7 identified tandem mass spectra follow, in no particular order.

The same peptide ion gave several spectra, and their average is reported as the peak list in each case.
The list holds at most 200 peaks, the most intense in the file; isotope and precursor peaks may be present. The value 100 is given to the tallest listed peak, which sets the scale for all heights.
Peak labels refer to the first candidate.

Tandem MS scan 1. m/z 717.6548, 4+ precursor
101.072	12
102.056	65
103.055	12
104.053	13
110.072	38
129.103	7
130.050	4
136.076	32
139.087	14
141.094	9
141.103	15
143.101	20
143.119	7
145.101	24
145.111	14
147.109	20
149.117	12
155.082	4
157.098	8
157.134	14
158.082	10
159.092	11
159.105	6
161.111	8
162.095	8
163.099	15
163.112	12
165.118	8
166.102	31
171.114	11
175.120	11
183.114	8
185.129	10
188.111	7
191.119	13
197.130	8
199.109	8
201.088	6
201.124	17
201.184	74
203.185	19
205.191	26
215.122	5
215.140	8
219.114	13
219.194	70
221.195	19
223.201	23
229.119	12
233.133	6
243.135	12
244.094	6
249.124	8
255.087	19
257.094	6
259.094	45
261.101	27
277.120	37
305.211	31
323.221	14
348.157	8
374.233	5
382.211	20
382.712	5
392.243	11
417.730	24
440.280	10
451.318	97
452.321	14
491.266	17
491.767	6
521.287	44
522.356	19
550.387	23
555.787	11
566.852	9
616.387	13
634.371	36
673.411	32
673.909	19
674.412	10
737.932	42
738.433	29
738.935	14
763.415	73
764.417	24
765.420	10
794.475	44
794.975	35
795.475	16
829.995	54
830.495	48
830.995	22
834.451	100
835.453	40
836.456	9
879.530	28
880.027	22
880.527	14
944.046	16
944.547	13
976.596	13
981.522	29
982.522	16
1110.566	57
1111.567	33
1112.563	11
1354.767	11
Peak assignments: 102.056 = imm E, 305.211 = whole tag, 348.157 = int EAF, 392.243 = b1, 440.280 = y5++, 451.318 = y1, 452.321 = y1 isotope, 521.287 = b2, 550.387 = y2, 566.852 = y7++, 616.387 = y8++, 634.371 = b3, 673.411 = y9++, 673.909 = y9++ isotope, 674.412 = y9++ 2nd isotope, 737.932 = y10++, 738.433 = y10++ isotope, 738.935 = y10++ 2nd isotope, 763.415 = b4, 764.417 = b4 isotope, 765.420 = b4 2nd isotope, 794.475 = y11++, 794.975 = y11++ isotope, 795.475 = y11++ 2nd isotope, 829.995 = y12++, 830.495 = y12++ isotope, 830.995 = y12++ 2nd isotope, 834.451 = b5, 835.453 = b5 isotope, 836.456 = b5 2nd isotope, 944.046 = y14++, 944.547 = y14++ isotope, 976.596 = y6, 981.522 = b6, 982.522 = b6 isotope, 1110.566 = b7, 1111.567 = b7 isotope, 1112.563 = b7 2nd isotope
Peptide matches:
1) [iTRAQ8plex]-SELEAFEVALENVRPTVEVK[iTRAQ8plex] - high
Modified residues: an iTRAQ 8-plex tag on the N-terminus and an iTRAQ 8-plex tag on K20
Backbone bonds with an ion: 17 of 19
Species: Escherichia coli

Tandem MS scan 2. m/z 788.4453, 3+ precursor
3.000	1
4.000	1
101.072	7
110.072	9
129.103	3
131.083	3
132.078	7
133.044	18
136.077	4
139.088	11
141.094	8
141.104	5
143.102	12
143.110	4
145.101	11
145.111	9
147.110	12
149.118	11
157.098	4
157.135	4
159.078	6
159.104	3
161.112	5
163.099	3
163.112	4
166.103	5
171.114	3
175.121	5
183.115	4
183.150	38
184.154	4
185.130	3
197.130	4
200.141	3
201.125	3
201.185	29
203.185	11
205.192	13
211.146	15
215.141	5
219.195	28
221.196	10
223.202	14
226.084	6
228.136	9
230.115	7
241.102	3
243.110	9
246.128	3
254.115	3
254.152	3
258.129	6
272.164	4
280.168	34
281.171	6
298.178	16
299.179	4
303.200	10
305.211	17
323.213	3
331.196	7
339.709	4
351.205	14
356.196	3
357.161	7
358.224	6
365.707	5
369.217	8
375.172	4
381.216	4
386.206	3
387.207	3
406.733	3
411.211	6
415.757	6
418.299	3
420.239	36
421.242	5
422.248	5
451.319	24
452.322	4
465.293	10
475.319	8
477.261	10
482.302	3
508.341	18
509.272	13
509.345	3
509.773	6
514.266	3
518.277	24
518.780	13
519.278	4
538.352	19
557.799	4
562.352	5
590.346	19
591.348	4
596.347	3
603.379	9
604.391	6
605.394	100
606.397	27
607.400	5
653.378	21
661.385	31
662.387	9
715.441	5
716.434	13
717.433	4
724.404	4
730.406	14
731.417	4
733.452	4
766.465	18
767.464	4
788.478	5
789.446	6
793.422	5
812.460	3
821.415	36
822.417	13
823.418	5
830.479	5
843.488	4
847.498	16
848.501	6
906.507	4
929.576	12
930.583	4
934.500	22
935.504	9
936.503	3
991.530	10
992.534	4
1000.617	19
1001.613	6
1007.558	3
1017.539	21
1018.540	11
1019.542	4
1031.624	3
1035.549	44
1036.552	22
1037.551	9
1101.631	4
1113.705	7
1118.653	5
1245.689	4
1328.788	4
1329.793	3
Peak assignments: 101.072 = imm Q, 133.044 = imm C(cam), 254.152 = int ISA-H2O, 272.164 = int ISA, 280.168 = int PIS-H2O, 281.171 = int PIS-H2O isotope, 298.178 = int PIS, 299.179 = int PIS isotope, 303.200 = y3++, 305.211 = whole tag, 356.196 = int LNQ, 357.161 = int C[Carbamidomethyl]IT-H2O, 369.217 = int PISA, 375.172 = int C[Carbamidomethyl]IT, 386.206 = int SALN, 420.239 = b1, 421.242 = b1 isotope, 451.319 = y1, 452.322 = y1 isotope, 477.261 = b2, 482.302 = int PISAL, 508.341 = y2, 509.345 = y2 isotope, 562.352 = a3, 590.346 = b3, 591.348 = b3 isotope, 596.347 = int PISALN, 605.394 = y3, 606.397 = y3 isotope, 607.400 = y3 2nd isotope, 661.385 = b4, 662.387 = b4 isotope, 715.441 = y4-H2O, 716.434 = y4-NH3, 717.433 = y4-NH3 isotope, 733.452 = y4, 793.422 = a5, 821.415 = b5, 822.417 = b5 isotope, 823.418 = b5 2nd isotope, 847.498 = y5, 848.501 = y5 isotope, 906.507 = a6, 934.500 = b6, 935.504 = b6 isotope, 936.503 = b6 2nd isotope, 1007.558 = a7, 1017.539 = b7-H2O, 1018.540 = b7-H2O isotope, 1019.542 = b7-H2O 2nd isotope, 1031.624 = y7, 1035.549 = b7, 1036.552 = b7 isotope, 1037.551 = b7 2nd isotope, 1101.631 = y8-NH3, 1118.653 = y8, 1245.689 = b9, 1328.788 = y10, 1329.793 = y10 isotope
Peptide matches:
1) [iTRAQ8plex]-N[Deamidated]GLAC[Carbamidomethyl]ITPISALNQPGK[iTRAQ8plex] - high
Modified residues: an iTRAQ 8-plex tag on the N-terminus, deamidation on N1, carbamidomethylation on C5 and an iTRAQ 8-plex tag on K17
Backbone bonds with an ion: 14 of 16
Species: Escherichia coli

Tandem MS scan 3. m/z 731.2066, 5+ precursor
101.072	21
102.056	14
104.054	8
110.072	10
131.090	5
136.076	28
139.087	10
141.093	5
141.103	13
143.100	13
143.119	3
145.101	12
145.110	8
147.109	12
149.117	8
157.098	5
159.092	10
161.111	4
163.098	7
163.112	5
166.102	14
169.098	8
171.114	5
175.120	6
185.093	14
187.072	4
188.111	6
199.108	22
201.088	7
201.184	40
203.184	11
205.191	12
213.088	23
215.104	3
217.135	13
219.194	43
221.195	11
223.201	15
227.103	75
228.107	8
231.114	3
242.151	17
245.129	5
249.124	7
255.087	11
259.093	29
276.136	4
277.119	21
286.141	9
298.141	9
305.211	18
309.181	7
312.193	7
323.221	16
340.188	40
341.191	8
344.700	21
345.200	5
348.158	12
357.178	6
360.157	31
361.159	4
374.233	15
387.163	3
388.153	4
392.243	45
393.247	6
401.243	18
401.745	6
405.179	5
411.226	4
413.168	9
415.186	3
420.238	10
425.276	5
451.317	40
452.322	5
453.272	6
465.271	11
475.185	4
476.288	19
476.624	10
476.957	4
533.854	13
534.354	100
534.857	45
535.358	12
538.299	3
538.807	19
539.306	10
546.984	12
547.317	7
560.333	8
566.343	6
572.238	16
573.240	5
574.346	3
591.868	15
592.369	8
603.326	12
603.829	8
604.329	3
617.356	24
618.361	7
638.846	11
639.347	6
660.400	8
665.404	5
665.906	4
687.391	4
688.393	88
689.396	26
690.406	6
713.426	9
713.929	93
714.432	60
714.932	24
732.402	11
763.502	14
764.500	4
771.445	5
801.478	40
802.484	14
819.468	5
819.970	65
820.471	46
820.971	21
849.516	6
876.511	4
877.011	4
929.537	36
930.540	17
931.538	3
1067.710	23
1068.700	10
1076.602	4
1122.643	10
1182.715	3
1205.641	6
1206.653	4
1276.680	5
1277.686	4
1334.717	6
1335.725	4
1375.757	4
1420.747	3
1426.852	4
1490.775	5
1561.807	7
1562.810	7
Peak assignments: 101.072 = imm Q, 102.056 = imm E, 242.151 = int GAI, 286.141 = int AVD, 298.141 = int APE, 305.211 = whole tag, 340.188 = int PEI, 341.191 = int PEI isotope, 348.158 = int FEA, 357.178 = int AVDA, 360.157 = int DPF, 361.159 = int DPF isotope, 387.163 = int QFE-H2O, 392.243 = b1, 393.247 = b1 isotope, 405.179 = int QFE, 411.226 = int APEI, 413.168 = int DAPE, 415.186 = int EAVD, 451.317 = y1, 452.322 = y1 isotope, 453.272 = int PEII, 475.185 = int DPFD, 476.288 = y7+++, 476.624 = y7+++ isotope, 476.957 = y7+++ 2nd isotope, 534.354 = y4++, 534.857 = y4++ isotope, 535.358 = y4++ 2nd isotope, 538.299 = int PAGAIQ, 546.984 = y9+++, 547.317 = y9+++ isotope, 560.333 = b3, 572.238 = int PDPFD, 573.240 = int PDPFD isotope, 591.868 = y5++, 592.369 = y5++ isotope, 617.356 = b4, 618.361 = b4 isotope, 660.400 = a5, 665.404 = y6++, 665.906 = y6++ isotope, 688.393 = b5, 689.396 = b5 isotope, 690.406 = b5 2nd isotope, 713.929 = y7++, 714.432 = y7++ isotope, 714.932 = y7++ 2nd isotope, 771.445 = y8++, 801.478 = b6, 802.484 = b6 isotope, 819.970 = y9++, 820.471 = y9++ isotope, 820.971 = y9++ 2nd isotope, 876.511 = y10++, 877.011 = y10++ isotope, 929.537 = b7, 930.540 = b7 isotope, 931.538 = b7 2nd isotope, 1067.710 = y4, 1068.700 = y4 isotope, 1076.602 = b8, 1182.715 = y5, 1205.641 = b9, 1206.653 = b9 isotope, 1276.680 = b10, 1277.686 = b10 isotope, 1375.757 = b11, 1426.852 = y7, 1490.775 = b12, 1561.807 = b13, 1562.810 = b13 isotope
Peptide matches:
1) [iTRAQ8plex]-SPAGAIQFEAVDAPEIIPDPFDPSK[iTRAQ8plex]K[iTRAQ8plex] - high
Modified residues: an iTRAQ 8-plex tag on the N-terminus, an iTRAQ 8-plex tag on K25 and an iTRAQ 8-plex tag on K26
Backbone bonds with an ion: 20 of 25
Species: Escherichia coli

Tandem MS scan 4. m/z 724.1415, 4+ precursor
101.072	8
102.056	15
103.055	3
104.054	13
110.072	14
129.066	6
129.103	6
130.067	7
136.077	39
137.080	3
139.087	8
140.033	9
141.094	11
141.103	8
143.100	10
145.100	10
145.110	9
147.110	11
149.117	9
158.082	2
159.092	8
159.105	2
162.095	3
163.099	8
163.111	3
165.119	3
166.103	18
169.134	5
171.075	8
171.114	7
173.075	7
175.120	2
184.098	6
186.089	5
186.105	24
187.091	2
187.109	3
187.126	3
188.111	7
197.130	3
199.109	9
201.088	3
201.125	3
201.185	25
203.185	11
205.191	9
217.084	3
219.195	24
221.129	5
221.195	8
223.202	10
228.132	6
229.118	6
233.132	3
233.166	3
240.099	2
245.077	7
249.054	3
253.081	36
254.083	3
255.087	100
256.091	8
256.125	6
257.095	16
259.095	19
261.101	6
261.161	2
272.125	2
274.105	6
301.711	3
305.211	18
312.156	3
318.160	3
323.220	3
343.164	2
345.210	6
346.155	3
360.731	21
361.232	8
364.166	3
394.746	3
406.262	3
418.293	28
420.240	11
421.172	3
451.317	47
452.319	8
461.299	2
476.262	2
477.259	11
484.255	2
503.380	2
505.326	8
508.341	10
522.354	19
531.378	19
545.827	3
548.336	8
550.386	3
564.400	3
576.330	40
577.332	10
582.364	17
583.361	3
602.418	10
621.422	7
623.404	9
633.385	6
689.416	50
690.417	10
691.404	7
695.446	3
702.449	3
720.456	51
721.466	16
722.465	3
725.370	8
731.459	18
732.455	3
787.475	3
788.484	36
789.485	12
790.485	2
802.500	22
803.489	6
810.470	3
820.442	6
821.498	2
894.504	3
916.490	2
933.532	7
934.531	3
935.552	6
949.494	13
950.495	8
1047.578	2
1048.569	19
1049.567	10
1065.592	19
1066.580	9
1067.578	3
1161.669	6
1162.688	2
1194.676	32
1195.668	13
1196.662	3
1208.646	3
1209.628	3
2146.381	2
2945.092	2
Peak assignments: 101.072 = imm Q, 102.056 = imm E, 136.077 = imm Y, 137.080 = imm Y isotope, 256.091 = int TGD-H2O, 274.105 = int TGD, 305.211 = whole tag, 360.731 = y4++, 361.232 = y4++ isotope, 420.240 = b1, 421.172 = int FTGD, 451.317 = y1, 452.319 = y1 isotope, 477.259 = b2, 505.326 = y2-NH3, 522.354 = y2, 548.336 = a3, 576.330 = b3, 577.332 = b3 isotope, 623.404 = y3, 689.416 = b4, 690.417 = b4 isotope, 702.449 = y4-H2O, 720.456 = y4, 721.466 = y4 isotope, 722.465 = y4 2nd isotope, 788.484 = b5, 789.485 = b5 isotope, 790.485 = b5 2nd isotope, 935.552 = b6, 1208.646 = b9
Peptide matches:
1) [iTRAQ8plex]-N[Deamidated]GVLVFTGDYFLDEQGLPTAK[iTRAQ8plex] - high
Modified residues: an iTRAQ 8-plex tag on the N-terminus, deamidation on N1 and an iTRAQ 8-plex tag on K21
Backbone bonds with an ion: 11 of 20
Species: Escherichia coli

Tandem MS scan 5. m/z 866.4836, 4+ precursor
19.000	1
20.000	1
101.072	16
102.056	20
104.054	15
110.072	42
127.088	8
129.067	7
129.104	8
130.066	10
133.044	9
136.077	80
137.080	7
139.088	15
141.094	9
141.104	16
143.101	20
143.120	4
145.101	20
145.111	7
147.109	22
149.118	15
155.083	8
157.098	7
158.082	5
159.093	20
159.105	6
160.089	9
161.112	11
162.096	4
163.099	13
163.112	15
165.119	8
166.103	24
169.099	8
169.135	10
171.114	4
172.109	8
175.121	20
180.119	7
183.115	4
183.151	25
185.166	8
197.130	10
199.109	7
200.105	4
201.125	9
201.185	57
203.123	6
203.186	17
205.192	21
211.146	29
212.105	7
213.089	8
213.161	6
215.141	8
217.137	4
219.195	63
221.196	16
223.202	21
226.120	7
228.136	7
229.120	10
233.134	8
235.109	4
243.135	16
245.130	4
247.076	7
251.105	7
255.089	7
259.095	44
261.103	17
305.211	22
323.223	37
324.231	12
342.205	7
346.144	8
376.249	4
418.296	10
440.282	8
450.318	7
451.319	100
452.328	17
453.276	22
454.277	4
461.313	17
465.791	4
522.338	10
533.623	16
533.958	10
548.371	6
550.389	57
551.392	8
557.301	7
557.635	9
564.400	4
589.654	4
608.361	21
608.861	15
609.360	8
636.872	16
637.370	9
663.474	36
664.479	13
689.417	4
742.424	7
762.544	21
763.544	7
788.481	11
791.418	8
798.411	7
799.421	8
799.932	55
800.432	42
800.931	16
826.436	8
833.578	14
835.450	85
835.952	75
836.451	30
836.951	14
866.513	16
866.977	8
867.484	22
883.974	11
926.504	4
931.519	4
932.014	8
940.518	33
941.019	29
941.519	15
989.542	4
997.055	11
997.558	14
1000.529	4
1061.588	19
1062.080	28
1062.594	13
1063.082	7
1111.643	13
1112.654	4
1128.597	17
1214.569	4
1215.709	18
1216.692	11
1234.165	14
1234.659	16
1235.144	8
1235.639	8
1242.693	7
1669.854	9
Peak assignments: 102.056 = imm E, 104.054 = imm M, 136.077 = imm Y, 137.080 = imm Y isotope, 228.136 = int GLG, 305.211 = whole tag, 324.231 = int PLL, 342.205 = int LEV, 346.144 = int VMD, 451.319 = y1, 452.328 = y1 isotope, 453.276 = int PLLE, 454.277 = int PLLE isotope, 461.313 = b1, 465.791 = b6++, 522.338 = b7++, 550.389 = y2, 551.392 = y2 isotope, 608.361 = b9++, 608.861 = b9++ isotope, 609.360 = b9++ 2nd isotope, 636.872 = b10++, 637.370 = b10++ isotope, 663.474 = y3, 664.479 = y3 isotope, 742.424 = b12++, 762.544 = y4, 763.544 = y4 isotope, 791.418 = b13-NH3++, 799.932 = b13++, 800.432 = b13++ isotope, 800.931 = b13++ 2nd isotope, 826.436 = b14-H2O++, 833.578 = y5, 835.450 = b14++, 835.952 = b14++ isotope, 836.451 = b14++ 2nd isotope, 836.951 = b14++ 3rd isotope, 883.974 = b15++, 931.519 = b16-H2O++, 932.014 = b16-NH3++, 940.518 = b16++, 941.019 = b16++ isotope, 941.519 = b16++ 2nd isotope, 997.055 = b17++, 997.558 = b17++ isotope, 1061.588 = b18++, 1062.080 = b18++ isotope, 1062.594 = b18++ 2nd isotope, 1063.082 = b18++ 3rd isotope, 1111.643 = y7, 1112.654 = y7 isotope, 1215.709 = b9, 1234.165 = b21++, 1234.659 = b21++ isotope, 1235.144 = b21++ 2nd isotope, 1235.639 = b21++ 3rd isotope, 1242.693 = y8, 1669.854 = b14
Peptide matches:
1) [iTRAQ8plex]-RPTTLGLGDGPNDAPLLEVMDYAVIVK[iTRAQ8plex] - high
Modified residues: an iTRAQ 8-plex tag on the N-terminus and an iTRAQ 8-plex tag on K27
Backbone bonds with an ion: 20 of 26
Species: Escherichia coli

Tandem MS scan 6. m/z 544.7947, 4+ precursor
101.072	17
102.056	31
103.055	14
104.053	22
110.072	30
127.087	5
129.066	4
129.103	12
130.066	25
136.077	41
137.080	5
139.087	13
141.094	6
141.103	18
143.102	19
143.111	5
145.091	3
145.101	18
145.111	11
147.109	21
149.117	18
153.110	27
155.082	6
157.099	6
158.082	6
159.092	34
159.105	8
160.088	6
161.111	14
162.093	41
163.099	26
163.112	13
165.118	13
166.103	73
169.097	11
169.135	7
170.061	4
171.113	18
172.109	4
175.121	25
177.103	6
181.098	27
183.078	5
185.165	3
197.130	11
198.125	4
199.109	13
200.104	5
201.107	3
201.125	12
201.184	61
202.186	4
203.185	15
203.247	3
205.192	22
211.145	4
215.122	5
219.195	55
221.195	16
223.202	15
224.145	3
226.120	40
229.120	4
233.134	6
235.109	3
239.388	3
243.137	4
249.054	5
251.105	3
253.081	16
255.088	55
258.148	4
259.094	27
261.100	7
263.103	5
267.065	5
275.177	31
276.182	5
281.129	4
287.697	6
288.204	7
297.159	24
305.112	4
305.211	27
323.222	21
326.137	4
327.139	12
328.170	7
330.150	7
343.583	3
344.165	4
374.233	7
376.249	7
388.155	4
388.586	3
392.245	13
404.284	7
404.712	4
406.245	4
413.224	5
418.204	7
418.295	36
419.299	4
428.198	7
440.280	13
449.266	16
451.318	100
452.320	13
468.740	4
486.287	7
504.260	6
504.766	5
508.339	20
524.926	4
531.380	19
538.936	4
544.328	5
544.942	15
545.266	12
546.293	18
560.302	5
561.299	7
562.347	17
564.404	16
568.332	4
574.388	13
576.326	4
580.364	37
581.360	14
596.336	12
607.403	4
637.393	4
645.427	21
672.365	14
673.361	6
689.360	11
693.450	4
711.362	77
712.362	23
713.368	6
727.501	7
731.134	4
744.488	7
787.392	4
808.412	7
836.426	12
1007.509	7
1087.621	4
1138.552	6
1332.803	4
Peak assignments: 101.072 = imm Q, 102.056 = imm E, 104.053 = imm M, 305.211 = whole tag, 392.245 = b1, 449.266 = b2, 451.318 = y1, 452.320 = y1 isotope, 562.347 = y2-H2O, 576.326 = y7-H2O++, 580.364 = y2, 581.360 = y2 isotope, 596.336 = b3, 693.450 = y3, 711.362 = b4, 712.362 = b4 isotope, 713.368 = b4 2nd isotope, 808.412 = b5, 1007.509 = b7, 1138.552 = b8
Peptide matches:
1) [iTRAQ8plex]-SGFDPQAMPTFLEK[iTRAQ8plex] - high
Modified residues: an iTRAQ 8-plex tag on the N-terminus and an iTRAQ 8-plex tag on K14
Backbone bonds with an ion: 10 of 13
Species: Escherichia coli

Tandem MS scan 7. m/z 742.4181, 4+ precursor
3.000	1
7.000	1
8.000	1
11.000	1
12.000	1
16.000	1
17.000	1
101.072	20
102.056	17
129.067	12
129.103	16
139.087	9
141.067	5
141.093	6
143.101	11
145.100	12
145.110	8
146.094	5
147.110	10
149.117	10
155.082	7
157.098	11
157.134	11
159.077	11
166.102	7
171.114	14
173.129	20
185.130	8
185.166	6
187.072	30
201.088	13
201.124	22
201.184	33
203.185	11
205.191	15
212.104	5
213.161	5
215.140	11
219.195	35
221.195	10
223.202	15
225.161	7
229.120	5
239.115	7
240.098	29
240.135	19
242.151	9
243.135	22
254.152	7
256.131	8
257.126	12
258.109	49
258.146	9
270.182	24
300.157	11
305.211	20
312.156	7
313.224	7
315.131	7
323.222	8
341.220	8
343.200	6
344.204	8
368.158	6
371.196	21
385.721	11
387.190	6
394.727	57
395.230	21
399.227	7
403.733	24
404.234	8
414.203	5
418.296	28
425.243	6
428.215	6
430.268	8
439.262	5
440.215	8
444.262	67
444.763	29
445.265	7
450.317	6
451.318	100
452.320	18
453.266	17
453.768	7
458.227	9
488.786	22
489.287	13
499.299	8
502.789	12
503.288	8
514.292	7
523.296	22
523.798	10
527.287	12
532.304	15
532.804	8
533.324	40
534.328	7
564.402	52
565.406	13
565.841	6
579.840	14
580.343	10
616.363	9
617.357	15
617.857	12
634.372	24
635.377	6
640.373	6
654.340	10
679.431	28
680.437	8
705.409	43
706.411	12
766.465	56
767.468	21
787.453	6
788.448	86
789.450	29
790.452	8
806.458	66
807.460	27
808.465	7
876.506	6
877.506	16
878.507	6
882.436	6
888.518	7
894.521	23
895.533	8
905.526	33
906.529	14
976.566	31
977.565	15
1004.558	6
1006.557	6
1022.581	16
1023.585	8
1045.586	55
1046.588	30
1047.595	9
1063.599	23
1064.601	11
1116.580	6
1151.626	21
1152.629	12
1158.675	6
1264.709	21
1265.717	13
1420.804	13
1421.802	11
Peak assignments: 101.072 = imm Q, 102.056 = imm E, 129.103 = int GV-CO, 141.067 = int AS-H2O, 157.098 = int GV, 157.134 = int AI-CO, 159.077 = int AS, 171.114 = int VA, 173.129 = int TV-CO, 185.130 = int AI, 185.166 = int VL-CO, 187.072 = int GE, 201.088 = int EA, 201.124 = int TV, 213.161 = int VL, 215.140 = int LE-CO, 229.120 = int DL, 240.098 = int EQ-H2O, 240.135 = int VAS-H2O, 242.151 = int AIG, 243.135 = int LE, 257.126 = int QQ, 258.109 = int EQ, 258.146 = int VAS, 270.182 = int IGV, 300.157 = int LGE, 305.211 = whole tag, 341.220 = int AIGV, 343.200 = int ATVA, 371.196 = int LEQ, 387.190 = int SLGE, 399.227 = int GVLE, 418.296 = b1, 451.318 = y1, 452.320 = y1 isotope, 502.789 = y6-H2O++, 503.288 = y6-H2O++ isotope, 533.324 = b2, 534.328 = b2 isotope, 564.402 = y2, 565.406 = y2 isotope, 616.363 = b3-H2O, 634.372 = b3, 635.377 = b3 isotope, 679.431 = y3, 680.437 = y3 isotope, 705.409 = b4, 706.411 = b4 isotope, 766.465 = y4, 767.468 = y4 isotope, 788.448 = b5-H2O, 789.450 = b5-H2O isotope, 790.452 = b5-H2O 2nd isotope, 806.458 = b5, 807.460 = b5 isotope, 808.465 = b5 2nd isotope, 876.506 = y5-H2O, 894.521 = y5, 895.533 = y5 isotope, 905.526 = b6, 906.529 = b6 isotope, 976.566 = b7, 977.565 = b7 isotope, 1022.581 = y6, 1023.585 = y6 isotope, 1045.586 = b8-H2O, 1046.588 = b8-H2O isotope, 1047.595 = b8-H2O 2nd isotope, 1063.599 = b8, 1064.601 = b8 isotope, 1151.626 = y7, 1152.629 = y7 isotope, 1158.675 = b9-H2O, 1264.709 = y8, 1265.717 = y8 isotope, 1420.804 = y10, 1421.802 = y10 isotope
Peptide matches:
1) [iTRAQ8plex]-LDTATVASLGEAIGVLEQQSDLK[iTRAQ8plex] - high
Modified residues: an iTRAQ 8-plex tag on the N-terminus and an iTRAQ 8-plex tag on K23
Backbone bonds with an ion: 17 of 22
Species: Escherichia coli

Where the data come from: Biological source: Escherichia coli. Precursors were fragmented using HCD.